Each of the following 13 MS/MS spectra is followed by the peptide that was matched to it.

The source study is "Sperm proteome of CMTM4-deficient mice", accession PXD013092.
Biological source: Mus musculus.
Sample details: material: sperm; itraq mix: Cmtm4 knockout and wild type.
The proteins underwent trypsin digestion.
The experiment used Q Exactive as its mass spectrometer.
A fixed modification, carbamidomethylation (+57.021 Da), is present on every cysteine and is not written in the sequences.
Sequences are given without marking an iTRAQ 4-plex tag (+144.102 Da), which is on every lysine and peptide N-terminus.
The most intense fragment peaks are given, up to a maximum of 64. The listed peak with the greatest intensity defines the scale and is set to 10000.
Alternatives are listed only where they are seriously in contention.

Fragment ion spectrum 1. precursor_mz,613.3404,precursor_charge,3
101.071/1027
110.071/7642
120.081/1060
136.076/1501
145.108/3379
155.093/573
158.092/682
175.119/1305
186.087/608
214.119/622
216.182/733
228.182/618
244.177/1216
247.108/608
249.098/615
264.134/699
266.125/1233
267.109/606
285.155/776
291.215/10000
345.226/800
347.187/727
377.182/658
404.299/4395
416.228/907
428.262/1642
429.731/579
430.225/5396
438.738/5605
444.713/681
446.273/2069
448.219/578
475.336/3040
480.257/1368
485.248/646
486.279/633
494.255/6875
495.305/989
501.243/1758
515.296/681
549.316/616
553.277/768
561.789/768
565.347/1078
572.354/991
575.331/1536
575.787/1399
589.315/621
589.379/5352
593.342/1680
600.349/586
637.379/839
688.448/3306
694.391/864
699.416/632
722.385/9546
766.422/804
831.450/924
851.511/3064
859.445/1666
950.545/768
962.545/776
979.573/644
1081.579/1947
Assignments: 291.215 y1 +K, 404.299 y2 +I, 475.336 y3 +A, 589.379 y4 +N, 688.448 y5 +V, 851.511 y6 +Y, 979.573 y7 +Q, 244.177 b1 +V, 345.226 b2 +T, 446.273 b3 +T, 593.342 b4 +F, 722.385 b5 +E, 859.445 b6 +H, 430.225 b6^2, 494.255 b7^2 +Q, 575.787 b8^2 +Y, 572.354 y4-NH3, 962.545 y7-NH3, 428.262 b3-H2O, 575.331 b4-H2O, 485.248 b7-H2O^2, 216.182 a1, 565.347 a4, 694.391 a5, 831.450 a6, 158.092 internal NA-CO, 186.087 internal NA, 214.119 internal VN, 249.098 internal EH-H2O, 266.125 internal HQ, 267.109 internal EH, 285.155 internal VNA, 377.182 internal YVN, 448.219 internal YVNA, 101.071 Imm-Q, 110.071 Imm-H, 120.081 Imm-F, 136.076 Imm-Y, 145.108 cleaved tag
Assignment: VTTFEHQYVNAIK, high, 99%
Calculated monoisotopic mass: 1836.9978 Da | Protein: Guanine nucleotide-binding protein subunit alpha-11 (Gna11, P21278)

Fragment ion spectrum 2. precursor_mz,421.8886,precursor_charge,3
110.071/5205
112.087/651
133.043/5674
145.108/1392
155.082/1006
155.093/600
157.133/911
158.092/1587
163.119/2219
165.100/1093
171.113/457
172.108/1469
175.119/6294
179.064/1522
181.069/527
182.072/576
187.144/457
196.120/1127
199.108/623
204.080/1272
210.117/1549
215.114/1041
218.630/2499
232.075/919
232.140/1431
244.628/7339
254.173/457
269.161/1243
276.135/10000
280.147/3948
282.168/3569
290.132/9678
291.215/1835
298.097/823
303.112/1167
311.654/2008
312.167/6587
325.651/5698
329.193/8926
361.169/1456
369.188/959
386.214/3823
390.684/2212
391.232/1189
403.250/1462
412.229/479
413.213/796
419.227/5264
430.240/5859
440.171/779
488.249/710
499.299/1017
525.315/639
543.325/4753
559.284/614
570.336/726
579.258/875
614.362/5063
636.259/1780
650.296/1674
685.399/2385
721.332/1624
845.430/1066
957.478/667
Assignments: 175.119 y1 +R, 232.140 y2 +G, 329.193 y3 +P, 165.100 y3^2, 430.240 y4 +T, 543.325 y5 +I, 614.362 y6 +A, 685.399 y7 +A, 845.430 y8 +C, 282.168 b1 +H, 419.227 b2 +H, 210.117 b2^2, 579.258 b3 +C, 290.132 b3^2, 650.296 b4 +A, 325.651 b4^2, 721.332 b5 +A, 361.169 b5^2, 158.092 y1-NH3, 215.114 y2-NH3, 312.167 y3-NH3, 412.229 y4-H2O, 413.213 y4-NH3, 525.315 y5-H2O, 254.173 a1, 391.232 a2, 155.082 internal PG, 171.113 internal TP-CO, 199.108 internal TP, 204.080 internal CA-CO, 232.075 internal CA, 298.097 internal HC, 303.112 internal CAA, 440.171 internal HCAA, 110.071 Imm-H, 112.087 Imm-R-NH3, 133.043 Imm-C(cam), 145.108 cleaved tag
Assignment: HHCAAITPGR, high, 99%
Calculated monoisotopic mass: 1262.6424 Da | Protein: Golgi apparatus protein 1 (Glg1, Q61543)

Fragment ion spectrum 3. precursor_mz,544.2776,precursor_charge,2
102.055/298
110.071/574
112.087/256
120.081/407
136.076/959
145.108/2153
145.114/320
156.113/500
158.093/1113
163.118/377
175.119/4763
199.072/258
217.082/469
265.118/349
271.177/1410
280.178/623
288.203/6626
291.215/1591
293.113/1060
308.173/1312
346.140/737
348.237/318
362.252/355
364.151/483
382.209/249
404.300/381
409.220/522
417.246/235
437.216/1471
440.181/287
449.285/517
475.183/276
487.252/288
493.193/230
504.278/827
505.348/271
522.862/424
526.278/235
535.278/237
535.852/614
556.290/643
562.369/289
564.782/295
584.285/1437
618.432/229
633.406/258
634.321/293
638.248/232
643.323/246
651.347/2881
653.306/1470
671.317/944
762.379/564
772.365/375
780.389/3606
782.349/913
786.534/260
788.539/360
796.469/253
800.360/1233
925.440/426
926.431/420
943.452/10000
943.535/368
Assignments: 175.119 y1 +R, 288.203 y2 +I, 417.246 y3 +E, 504.278 y4 +S, 651.347 y5 +F, 780.389 y6 +E, 308.173 b1 +Y, 437.216 b2 +E, 584.285 b3 +F, 671.317 b4 +S, 800.360 b5 +E, 158.093 y1-NH3, 271.177 y2-NH3, 487.252 y4-NH3, 634.321 y5-NH3, 762.379 y6-H2O, 653.306 b4-H2O, 782.349 b5-H2O, 280.178 a1, 409.220 a2, 556.290 a3, 643.323 a4, 772.365 a5, 535.278 p-H2O^2, 199.072 internal SE-H2O, 217.082 internal SE, 346.140 internal EFS-H2O, 364.151 internal EFS, 493.193 internal EFSE, 102.055 Imm-E, 112.087 Imm-R-NH3, 120.081 Imm-F, 136.076 Imm-Y, 145.108 cleaved tag
Assignment: YEFSEIR, high, 99%
Calculated monoisotopic mass: 1086.5468 Da | Protein: Protein disulfide isomerase Creld2 (Creld2, Q9CYA0)

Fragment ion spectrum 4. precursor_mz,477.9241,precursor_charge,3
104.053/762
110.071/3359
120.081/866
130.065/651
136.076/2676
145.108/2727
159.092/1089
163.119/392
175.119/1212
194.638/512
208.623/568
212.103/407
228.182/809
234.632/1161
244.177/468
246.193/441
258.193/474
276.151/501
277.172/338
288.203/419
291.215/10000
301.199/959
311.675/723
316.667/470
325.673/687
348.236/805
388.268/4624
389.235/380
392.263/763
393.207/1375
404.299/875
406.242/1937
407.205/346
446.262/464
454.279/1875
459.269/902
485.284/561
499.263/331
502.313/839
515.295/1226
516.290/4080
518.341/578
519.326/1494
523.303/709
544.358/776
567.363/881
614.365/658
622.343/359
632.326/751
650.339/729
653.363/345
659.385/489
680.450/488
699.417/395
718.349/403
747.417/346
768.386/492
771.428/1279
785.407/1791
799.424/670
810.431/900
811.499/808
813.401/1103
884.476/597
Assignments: 291.215 y1 +K, 388.268 y2 +P, 194.638 y2^2, 502.313 y3 +N, 244.177 b1 +V, 459.269 b3 +SQ, 516.290 b4 +G, 799.424 b6 +PW, 485.284 y3-NH3, 499.263 b4-NH3, 771.428 a6, 104.053 Imm-M, 159.092 Imm-W, 145.108 cleaved tag
Assignment: VSQGPWMNPK, high, 99%
Calculated monoisotopic mass: 1430.7584 Da | Protein: Actin-like 11 (Actl11, Q9D5V1)

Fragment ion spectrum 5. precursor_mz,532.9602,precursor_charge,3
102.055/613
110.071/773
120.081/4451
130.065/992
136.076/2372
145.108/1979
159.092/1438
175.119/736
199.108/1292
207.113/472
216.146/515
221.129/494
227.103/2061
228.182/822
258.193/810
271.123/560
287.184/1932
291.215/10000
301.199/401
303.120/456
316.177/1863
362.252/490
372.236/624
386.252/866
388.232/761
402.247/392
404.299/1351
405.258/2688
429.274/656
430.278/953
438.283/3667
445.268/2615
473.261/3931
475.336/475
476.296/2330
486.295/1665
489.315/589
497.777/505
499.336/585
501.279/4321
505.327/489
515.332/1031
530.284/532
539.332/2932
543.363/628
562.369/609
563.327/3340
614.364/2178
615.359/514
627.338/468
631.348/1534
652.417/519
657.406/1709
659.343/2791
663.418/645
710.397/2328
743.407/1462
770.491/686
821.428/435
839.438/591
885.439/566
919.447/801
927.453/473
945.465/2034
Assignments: 291.215 y1 +K, 438.283 y2 +F, 539.332 y3 +T, 652.417 y4 +L, 258.193 b1 +L, 372.236 b2 +N, 501.279 b3 +E, 614.364 b4 +L, 743.407 b5 +E, 945.465 b7 +SD, 927.453 b7-H2O, 102.055 Imm-E, 120.081 Imm-F, 145.108 cleaved tag
Assignment: LNELESDLTFK, high, 99%
Calculated monoisotopic mass: 1595.8650 Da | Protein: Pyridoxal-dependent decarboxylase domain-containing protein 1 (Pdxdc1, Q99K01)

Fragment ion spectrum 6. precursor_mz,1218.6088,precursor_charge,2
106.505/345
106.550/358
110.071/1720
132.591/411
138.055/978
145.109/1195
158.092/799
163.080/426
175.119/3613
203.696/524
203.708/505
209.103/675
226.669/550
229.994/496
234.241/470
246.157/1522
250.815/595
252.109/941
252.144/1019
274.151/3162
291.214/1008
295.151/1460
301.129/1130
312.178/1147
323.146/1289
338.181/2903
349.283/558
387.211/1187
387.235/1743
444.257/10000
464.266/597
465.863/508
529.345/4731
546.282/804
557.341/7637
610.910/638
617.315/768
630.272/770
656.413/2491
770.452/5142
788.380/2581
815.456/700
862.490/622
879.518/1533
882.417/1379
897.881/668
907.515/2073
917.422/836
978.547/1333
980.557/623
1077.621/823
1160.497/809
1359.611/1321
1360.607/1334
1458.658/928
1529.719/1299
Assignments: 175.119 y1 +R, 312.178 y2 +H, 546.282 y4 +AY, 617.315 y5 +A, 788.380 y7 +GN, 917.422 y8 +E, 1160.497 y10 +NE, 1359.611 y12 +AQ, 1458.658 y13 +V, 1529.719 y14 +A, 274.151 b1 +E, 387.235 b2 +L, 444.257 b3 +G, 557.341 b4 +L, 656.413 b5 +V, 770.452 b6 +N, 907.515 b7 +H, 978.547 b8 +A, 1077.621 b9 +V, 158.092 y1-NH3, 295.151 y2-NH3, 246.157 a1, 529.345 a4, 879.518 a7, 209.103 internal HA, 252.109 internal NH, 301.129 internal YH, 323.146 internal NHA, 110.071 Imm-H, 145.109 cleaved tag, 1360.607 y12 isotope
Assignment: ELGLVNHAVAQNEEGNAAYHR, high, 99%
Calculated monoisotopic mass: 2435.2064 Da | Protein: Enoyl-CoA hydratase domain-containing protein 2, mitochondrial (Echdc2, Q3TLP5)

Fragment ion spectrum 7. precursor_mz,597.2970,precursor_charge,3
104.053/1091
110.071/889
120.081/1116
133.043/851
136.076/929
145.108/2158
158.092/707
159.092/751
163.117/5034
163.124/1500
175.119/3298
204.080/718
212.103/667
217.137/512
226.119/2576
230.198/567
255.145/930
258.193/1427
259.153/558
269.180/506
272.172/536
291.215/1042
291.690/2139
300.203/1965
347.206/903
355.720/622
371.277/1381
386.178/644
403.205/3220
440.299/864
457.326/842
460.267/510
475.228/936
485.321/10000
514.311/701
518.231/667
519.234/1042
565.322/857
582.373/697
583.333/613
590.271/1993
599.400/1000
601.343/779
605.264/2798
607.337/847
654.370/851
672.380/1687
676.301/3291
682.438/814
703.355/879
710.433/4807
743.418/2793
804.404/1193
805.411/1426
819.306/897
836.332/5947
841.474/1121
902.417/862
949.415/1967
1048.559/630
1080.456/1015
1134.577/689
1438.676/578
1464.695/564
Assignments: 175.119 y1 +R, 403.205 y3 +NN, 518.231 y4 +D, 605.264 y5 +S, 676.301 y6 +A, 836.332 y7 +C, 949.415 y8 +I, 1080.456 y9 +M, 258.193 b1 +I, 371.277 b2 +I, 485.321 b3 +N, 582.373 b4 +P, 710.433 b5 +Q, 841.474 b6 +M, 158.092 y1-NH3, 386.178 y3-NH3, 819.306 y7-NH3, 230.198 a1, 457.326 a3, 682.438 a5, 212.103 internal NP, 226.119 internal PQ, 104.053 Imm-M, 133.043 Imm-C(cam), 145.108 cleaved tag
Assignment: IINPQMICASDNNR, high, 99%
Calculated monoisotopic mass: 1788.8733 Da | Protein: Probable threonine protease PRSS50 (Prss50, Q8BLH5)

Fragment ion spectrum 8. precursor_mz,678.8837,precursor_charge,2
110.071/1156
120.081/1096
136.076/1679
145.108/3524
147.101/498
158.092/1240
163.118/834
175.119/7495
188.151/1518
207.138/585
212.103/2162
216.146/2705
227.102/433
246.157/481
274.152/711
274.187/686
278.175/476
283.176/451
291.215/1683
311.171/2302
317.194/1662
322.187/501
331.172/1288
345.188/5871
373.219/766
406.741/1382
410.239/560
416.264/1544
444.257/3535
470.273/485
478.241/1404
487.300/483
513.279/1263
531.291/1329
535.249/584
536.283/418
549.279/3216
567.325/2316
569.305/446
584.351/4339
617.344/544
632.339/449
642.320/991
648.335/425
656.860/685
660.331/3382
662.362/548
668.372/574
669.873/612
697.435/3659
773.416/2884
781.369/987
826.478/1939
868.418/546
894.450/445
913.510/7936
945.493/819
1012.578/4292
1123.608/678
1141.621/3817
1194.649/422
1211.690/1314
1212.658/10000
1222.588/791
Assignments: 175.119 y1 +R, 274.187 y2 +V, 487.300 y4 +NV, 584.351 y5 +P, 697.435 y6 +L, 826.478 y7 +E, 913.510 y8 +S, 1012.578 y9 +V, 1141.621 y10 +E, 216.146 b1 +A, 345.188 b2 +E, 444.257 b3 +V, 531.291 b4 +S, 660.331 b5 +E, 773.416 b6 +L, 158.092 y1-NH3, 470.273 y4-NH3, 567.325 y5-NH3, 1123.608 y10-H2O, 513.279 b4-H2O, 642.320 b5-H2O, 188.151 a1, 317.194 a2, 416.264 a3, 632.339 a5, 669.873 p-H2O^2, 212.103 internal PN, 311.171 internal PNV, 410.239 internal PNVV, 145.108 cleaved tag
Assignment: AEVSELPNVVR, high, 99%
Calculated monoisotopic mass: 1355.7531 Da | Protein: Glycine--tRNA ligase (Gars1, Q9CZD3)

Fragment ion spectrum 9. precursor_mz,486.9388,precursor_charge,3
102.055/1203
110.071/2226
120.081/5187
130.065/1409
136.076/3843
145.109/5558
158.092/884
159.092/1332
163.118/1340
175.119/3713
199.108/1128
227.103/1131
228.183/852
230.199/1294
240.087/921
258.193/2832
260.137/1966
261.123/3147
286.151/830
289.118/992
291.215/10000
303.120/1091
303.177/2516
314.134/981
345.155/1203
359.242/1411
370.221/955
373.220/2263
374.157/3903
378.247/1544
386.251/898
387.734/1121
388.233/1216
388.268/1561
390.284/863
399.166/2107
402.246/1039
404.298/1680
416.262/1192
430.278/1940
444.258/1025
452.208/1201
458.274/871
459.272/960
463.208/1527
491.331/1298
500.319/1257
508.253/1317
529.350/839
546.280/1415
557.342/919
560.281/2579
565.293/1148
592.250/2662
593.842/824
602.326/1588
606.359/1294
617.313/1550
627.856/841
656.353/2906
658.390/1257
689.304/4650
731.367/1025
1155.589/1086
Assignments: 175.119 y1 +R, 303.177 y2 +Q, 416.262 y3 +L, 529.350 y4 +L, 658.390 y5 +E, 560.281 b4, 158.092 y1-NH3, 286.151 y2-NH3, 102.055 Imm-E, 145.109 cleaved tag
Assignment: QASELQELLQR, fairly high, 90%
Calculated monoisotopic mass: 1457.7960 Da | Protein: Glutamine rich 2 (Qrich2, A0A140LIY9)

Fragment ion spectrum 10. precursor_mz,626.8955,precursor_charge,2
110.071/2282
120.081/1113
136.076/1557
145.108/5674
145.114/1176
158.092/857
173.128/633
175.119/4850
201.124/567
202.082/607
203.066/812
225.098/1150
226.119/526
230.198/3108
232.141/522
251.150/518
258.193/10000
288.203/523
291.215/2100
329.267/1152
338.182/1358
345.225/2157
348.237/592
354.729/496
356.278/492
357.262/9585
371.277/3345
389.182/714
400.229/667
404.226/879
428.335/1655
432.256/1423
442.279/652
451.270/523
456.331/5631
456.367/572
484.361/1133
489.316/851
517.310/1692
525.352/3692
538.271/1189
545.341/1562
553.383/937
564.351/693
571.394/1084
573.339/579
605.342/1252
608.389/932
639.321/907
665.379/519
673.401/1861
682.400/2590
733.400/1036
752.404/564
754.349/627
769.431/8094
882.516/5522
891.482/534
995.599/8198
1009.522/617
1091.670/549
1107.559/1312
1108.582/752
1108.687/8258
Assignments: 175.119 y1 +R, 288.203 y2 +I, 345.225 y3 +G, 432.256 y4 +S, 545.341 y5 +L, 682.400 y6 +H, 769.431 y7 +S, 882.516 y8 +I, 995.599 y9 +L, 258.193 b1 +L, 371.277 b2 +L, 484.361 b3 +I, 571.394 b4 +S, 354.729 b5^2 +H, 158.092 y1-NH3, 665.379 y6-NH3, 752.404 y7-NH3, 553.383 b4-H2O, 230.198 a1, 456.367 a3, 173.128 internal IS-CO, 201.124 internal IS, 225.098 internal SH, 251.150 internal HL, 338.182 internal ISH, 110.071 Imm-H, 145.108 cleaved tag
Assignment: LLISHLSGIR, high, 99%
Calculated monoisotopic mass: 1251.7785 Da | Protein: Serine beta-lactamase-like protein LACTB, mitochondrial (Lactb, Q9EP89)

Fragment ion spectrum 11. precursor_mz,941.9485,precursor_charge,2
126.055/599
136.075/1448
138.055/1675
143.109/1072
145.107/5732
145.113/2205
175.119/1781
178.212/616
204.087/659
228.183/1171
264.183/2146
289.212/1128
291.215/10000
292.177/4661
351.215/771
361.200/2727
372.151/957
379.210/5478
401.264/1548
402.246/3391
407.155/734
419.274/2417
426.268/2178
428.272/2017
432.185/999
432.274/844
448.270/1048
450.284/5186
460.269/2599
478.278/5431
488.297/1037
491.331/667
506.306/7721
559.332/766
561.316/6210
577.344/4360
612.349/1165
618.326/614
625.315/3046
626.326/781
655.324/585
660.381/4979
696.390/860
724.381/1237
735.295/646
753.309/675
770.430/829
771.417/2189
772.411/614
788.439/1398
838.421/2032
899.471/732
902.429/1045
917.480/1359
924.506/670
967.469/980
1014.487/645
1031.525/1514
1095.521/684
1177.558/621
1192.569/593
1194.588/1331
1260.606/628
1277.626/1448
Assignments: 291.215 y1 +K, 419.274 y2 +Q, 506.306 y3 +S, 577.344 y4 +A, 724.381 y5 +M(ox), 1095.521 y8 +NEQ, 292.177 b1 +F, 379.210 b2 +S, 478.278 b3 +V, 625.315 b4 +M(ox), 902.429 b6 +YN, 401.264 y2-H2O, 402.246 y2-NH3, 488.297 y3-H2O, 559.332 y4-H2O, 660.381 y5-CH4SO, 788.439 y6-CH4SO, 917.480 y7-CH4SO, 1031.525 y8-CH4SO, 1194.588 y9-CH4SO, 361.200 b2-H2O, 460.269 b3-H2O, 561.316 b4-CH4SO, 838.421 b6-CH4SO, 967.469 b7-CH4SO, 264.183 a1, 351.215 a2, 450.284 a3, 372.151 internal NEQ, 407.155 internal YNE, 136.075 Imm-Y
Assignment: FSVM(ox)YNEQM(ox)ASQK, high, 99%
Calculated monoisotopic mass: 1881.8845 Da | Protein: UbiE1 (Tmt1a, Q1XG79)

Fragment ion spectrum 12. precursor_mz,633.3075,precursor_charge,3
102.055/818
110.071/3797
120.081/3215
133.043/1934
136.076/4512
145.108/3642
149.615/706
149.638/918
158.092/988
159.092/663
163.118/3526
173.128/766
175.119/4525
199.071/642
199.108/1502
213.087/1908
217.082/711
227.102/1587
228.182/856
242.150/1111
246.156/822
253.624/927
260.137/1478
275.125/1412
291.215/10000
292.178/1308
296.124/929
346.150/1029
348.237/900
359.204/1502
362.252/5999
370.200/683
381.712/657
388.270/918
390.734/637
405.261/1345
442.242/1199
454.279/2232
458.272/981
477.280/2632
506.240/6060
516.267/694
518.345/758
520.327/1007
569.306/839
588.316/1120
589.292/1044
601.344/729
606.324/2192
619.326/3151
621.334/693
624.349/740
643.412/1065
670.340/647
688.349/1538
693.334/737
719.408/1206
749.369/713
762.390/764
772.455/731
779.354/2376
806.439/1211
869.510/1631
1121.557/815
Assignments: 291.215 y1 +K, 362.252 y2 +A, 477.280 y3 +D, 606.324 y4 +E, 719.408 y5 +L, 806.439 y6 +S, 260.137 b1 +D, 359.204 b2 +V, 506.240 b3 +M(ox), 619.326 b4 +I, 779.354 b5 +C, 588.316 y4-H2O, 589.292 y4-NH3, 442.242 b3-CH4SO, 102.055 Imm-E, 133.043 Imm-C(cam), 145.108 cleaved tag
Assignment: DVM(ox)ICPDTSLEDAK, high, 99%
Calculated monoisotopic mass: 1896.9053 Da | Protein: Parkinson disease protein 7 homolog (Park7, Q99LX0)

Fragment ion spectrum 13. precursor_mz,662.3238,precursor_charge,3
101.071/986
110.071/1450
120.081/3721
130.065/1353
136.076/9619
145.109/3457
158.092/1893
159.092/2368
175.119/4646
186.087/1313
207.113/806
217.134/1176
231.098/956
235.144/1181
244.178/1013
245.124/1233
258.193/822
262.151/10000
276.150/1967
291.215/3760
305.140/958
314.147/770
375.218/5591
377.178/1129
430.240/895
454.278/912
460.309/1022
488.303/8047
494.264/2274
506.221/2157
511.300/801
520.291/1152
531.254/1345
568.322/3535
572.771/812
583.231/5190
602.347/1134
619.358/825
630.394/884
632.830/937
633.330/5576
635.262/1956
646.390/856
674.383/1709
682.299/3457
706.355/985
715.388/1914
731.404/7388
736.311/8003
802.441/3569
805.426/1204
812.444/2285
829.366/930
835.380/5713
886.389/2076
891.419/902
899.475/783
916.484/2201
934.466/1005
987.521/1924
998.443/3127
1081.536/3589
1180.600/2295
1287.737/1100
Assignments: 175.119 y1 +R, 262.151 y2 +S, 377.178 y3 +D, 506.221 y4 +E, 635.262 y5 +E, 736.311 y6 +T, 835.380 y7 +V, 998.443 y8 +Y, 276.150 b1 +M, 375.218 b2 +V, 488.303 b3 +I, 674.383 b4 +W, 731.404 b5 +G, 802.441 b6 +A, 916.484 b7 +N, 987.521 b8 +A, 158.092 y1-NH3, 245.124 y2-NH3, 460.309 a3, 646.390 a4, 186.087 internal AN, 231.098 internal TE, 314.147 internal GANA, 136.076 Imm-Y, 159.092 Imm-W, 145.109 cleaved tag
Assignment: MVIWGANAYVTEEDSR, high, 99%
Calculated monoisotopic mass: 1983.9482 Da | Protein: Serine hydrolase BPHL (Bphl, Q8R164)